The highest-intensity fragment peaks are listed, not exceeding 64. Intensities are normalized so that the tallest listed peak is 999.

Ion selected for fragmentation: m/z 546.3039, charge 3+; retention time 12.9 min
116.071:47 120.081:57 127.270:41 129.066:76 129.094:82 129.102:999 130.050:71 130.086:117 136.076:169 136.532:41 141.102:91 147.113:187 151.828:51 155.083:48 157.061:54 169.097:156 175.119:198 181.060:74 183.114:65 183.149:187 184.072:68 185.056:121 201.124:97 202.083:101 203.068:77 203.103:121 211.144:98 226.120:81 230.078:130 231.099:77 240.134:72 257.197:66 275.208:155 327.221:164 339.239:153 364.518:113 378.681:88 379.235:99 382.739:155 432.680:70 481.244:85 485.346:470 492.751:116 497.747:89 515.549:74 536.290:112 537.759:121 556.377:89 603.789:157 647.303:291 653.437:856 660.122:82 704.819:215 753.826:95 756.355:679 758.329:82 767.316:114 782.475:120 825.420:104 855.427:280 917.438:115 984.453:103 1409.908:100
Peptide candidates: {"KPASN(+0.98)GAEVEPAPIKK": 0.85}
Formula: C72H121N19O24; Calculated mass: 1635.8832 Da; Bond coverage: 7 of 15; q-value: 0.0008; Protein match: Uncharacterized protein LOC113466820 (LOC113466820, A0A3Q0IPV5); Position in protein: 34-49; Precursor neutral mass: 1635.890 Da; Residues whose order the peaks leave open: K1-E8, P13-I14
Assignments: 147.113: y1, 275.208: y2, 485.346: y4, 556.377: y5, 653.437: y6, 327.221: y6++, 782.475: y7, 756.355: b8, 378.681: b8++, 855.427: b9, 984.453: b10, 129.102: y1-H2O, 130.086: y1-NH3, 257.197: y2-H2O, 382.739: y7-H2O++, 481.244: b5-H2O, 339.239: int. PIK, 379.235: int. PAPI

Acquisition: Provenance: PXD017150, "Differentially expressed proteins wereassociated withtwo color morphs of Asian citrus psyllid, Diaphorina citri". The sample is from Diaphorina citri. The study compares protein profiles of blue and non-blue (gray and yellow) color morphs of the Asian citrus psyllid, which differ in flight capacity and in how efficiently they transmit the Huanglongbing-associated bacterium. It also asks how infection with that bacterium changes the abundance of immunity-related proteins in each morph. The digestion used trypsin. Instrument for these spectra: Q Exactive.